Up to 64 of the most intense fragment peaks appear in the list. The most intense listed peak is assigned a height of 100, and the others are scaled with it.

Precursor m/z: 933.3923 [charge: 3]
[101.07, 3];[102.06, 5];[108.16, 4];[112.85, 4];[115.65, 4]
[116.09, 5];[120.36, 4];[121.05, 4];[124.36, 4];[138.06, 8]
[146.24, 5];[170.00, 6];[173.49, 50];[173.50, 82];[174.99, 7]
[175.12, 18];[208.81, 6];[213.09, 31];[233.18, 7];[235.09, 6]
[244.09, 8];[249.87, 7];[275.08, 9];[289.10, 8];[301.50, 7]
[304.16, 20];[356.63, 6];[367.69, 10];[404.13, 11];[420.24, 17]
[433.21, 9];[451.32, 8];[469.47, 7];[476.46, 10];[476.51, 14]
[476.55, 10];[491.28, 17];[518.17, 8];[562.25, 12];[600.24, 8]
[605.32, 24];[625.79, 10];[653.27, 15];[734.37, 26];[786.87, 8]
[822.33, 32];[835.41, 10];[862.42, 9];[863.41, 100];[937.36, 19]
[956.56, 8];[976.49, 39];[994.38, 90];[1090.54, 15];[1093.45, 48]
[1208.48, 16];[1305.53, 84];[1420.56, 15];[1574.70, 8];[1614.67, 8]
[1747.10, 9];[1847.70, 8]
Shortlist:
1) [TMTpro]-DANEELNC[Carbamidomethyl]QDPDVGDMEEEER: almost certain
Mods: a TMTpro tag on the N-terminus and carbamidomethylation on C8
Formula: C104[13C]7H173N29[15N]2O49S2
Precursor mass error: -2.3 ppm
Matched intensity: 66%
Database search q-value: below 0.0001
Fragment matches: 175.12 is y1 +R, 304.16 is y2 +E, 433.21 is y3 +E, 562.25 is y4 +E, 822.33 is y6 +ME, 937.36 is y7 +D, 994.38 is y8 +G, 1093.45 is y9 +V, 1208.48 is y10 +D, 1305.53 is y11 +P, 653.27 is y11 2+, 1420.56 is y12 +D, 420.24 is b1 +[TMTpro]-D, 491.28 is b2 +A, 605.32 is b3 +N, 734.37 is b4 +E, 863.41 is b5 +E, 976.49 is b6 +L, 1090.54 is b7 +N, 835.41 is a5, 213.09 is int. DP, 244.09 is int. NE, 275.08 is int. NC[Carbamidomethyl], 289.10 is int. C[Carbamidomethyl]Q, 404.13 is int. C[Carbamidomethyl]QD, 518.17 is int. NC[Carbamidomethyl]QD, 101.07 is imm Q, 102.06 is imm E

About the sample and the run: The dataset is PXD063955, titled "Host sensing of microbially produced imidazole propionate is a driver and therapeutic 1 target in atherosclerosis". In terms of species, the sample is from Mus musculus. The proteins had been digested by trypsin. The spectra come from Orbitrap Fusion, and fragmentation was by HCD.